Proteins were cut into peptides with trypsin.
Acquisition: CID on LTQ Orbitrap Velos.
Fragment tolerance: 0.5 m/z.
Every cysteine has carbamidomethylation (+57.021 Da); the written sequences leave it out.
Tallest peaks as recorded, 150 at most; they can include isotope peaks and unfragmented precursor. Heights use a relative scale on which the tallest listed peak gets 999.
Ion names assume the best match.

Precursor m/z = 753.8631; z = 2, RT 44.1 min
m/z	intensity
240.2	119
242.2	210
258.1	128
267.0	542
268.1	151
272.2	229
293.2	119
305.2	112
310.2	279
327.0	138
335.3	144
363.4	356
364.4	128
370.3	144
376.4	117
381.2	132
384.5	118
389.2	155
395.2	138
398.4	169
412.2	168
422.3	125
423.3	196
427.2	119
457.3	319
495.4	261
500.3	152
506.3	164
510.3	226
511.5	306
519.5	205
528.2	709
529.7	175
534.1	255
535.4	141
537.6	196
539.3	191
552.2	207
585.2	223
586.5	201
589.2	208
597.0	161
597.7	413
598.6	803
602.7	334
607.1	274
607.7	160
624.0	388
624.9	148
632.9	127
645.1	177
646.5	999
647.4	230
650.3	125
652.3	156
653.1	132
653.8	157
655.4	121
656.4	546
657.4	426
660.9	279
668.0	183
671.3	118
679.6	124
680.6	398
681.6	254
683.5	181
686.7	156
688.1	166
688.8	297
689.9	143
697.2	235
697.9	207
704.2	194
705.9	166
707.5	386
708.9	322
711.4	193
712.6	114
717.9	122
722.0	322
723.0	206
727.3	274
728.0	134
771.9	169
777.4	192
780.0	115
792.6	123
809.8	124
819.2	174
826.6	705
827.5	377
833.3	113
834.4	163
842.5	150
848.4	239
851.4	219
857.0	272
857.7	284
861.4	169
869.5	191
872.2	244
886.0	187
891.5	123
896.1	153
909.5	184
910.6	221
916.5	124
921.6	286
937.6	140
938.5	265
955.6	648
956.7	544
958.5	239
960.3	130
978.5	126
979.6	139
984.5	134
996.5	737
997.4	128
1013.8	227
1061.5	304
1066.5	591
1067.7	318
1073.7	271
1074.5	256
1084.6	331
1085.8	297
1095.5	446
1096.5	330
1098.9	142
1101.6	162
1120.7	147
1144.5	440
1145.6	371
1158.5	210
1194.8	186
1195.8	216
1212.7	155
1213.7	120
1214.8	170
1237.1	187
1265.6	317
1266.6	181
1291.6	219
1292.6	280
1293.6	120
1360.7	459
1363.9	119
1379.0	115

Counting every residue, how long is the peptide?
Peptide length = 12 residues.

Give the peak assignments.
310.2 (y2+ +YK) | 457.3 (y3+ +F) | 528.2 (y4+ +A) | 656.4 (y5+ +K) | 826.6 (y7+ +GL) | 955.6 (y8+ +E) | 1084.6 (y9+ +E) | 1212.7 (y10+ +Q) | 423.3 (b3+ +MYQ) | 552.2 (b4+ +E) | 851.4 (b7+ +EGL) | 979.6 (b8+ +K) | 1360.7 (b11+ +AFY) | 293.2 (y2-NH3+) | 510.3 (y4-H2O+) | 938.5 (y8-NH3+) | 267.0 (a2+) | 395.2 (a3+) | 827.5 (y7+ M+1) | 1213.7 (y10+ M+1)

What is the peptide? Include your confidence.
MYQEEGLKAFYK, 90%

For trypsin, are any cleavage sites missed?
Total missed: 1 (after K8).